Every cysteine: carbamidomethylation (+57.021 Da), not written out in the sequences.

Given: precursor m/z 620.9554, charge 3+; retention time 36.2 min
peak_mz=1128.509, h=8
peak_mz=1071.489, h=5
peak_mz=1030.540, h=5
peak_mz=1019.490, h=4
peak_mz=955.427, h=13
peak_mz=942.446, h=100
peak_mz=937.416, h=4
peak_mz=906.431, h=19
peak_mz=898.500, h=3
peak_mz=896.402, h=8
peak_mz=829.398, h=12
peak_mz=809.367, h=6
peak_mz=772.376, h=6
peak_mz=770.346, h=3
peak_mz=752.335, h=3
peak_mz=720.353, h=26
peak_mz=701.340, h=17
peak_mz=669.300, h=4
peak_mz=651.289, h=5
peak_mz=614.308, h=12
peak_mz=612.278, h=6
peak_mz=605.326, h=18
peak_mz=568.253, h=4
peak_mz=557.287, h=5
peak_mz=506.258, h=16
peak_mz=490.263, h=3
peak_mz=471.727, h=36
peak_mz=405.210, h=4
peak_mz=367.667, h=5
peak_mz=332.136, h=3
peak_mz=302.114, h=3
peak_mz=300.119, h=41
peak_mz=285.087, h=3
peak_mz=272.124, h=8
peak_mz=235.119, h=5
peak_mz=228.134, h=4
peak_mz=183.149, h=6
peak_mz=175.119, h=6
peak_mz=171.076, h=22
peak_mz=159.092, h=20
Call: HPDFATTGQWDVTTER - very high
PTMs: none
Precursor error: +0.3 ppm
Bond coverage: 10 of 15
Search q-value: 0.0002
From protein: Flavin-containing monooxygenase 3 (FMO3, P31513)
Organism: Homo sapiens
Residues the ladder does not order: H1-P2, D3-A5, G8-Q9, T14-E15
What each peak is: 159.092 (imm. W); 175.119 (y1); 235.119 (b2); 332.136 (b3-H2O); 405.210 (y3); 506.258 (y4); 568.253 (b5); 605.326 (y5); 651.289 (b6-H2O); 669.300 (b6); 720.353 (y6); 752.335 (b7-H2O); 770.346 (b7); 906.431 (y7); 937.416 (b9-H2O); 955.427 (b9)

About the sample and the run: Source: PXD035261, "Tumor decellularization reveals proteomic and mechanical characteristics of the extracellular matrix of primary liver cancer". Derived from Homo sapiens. Protease used: trypsin. The measurements used Orbitrap Fusion Lumos as the mass spectrometer and HCD for fragmentation.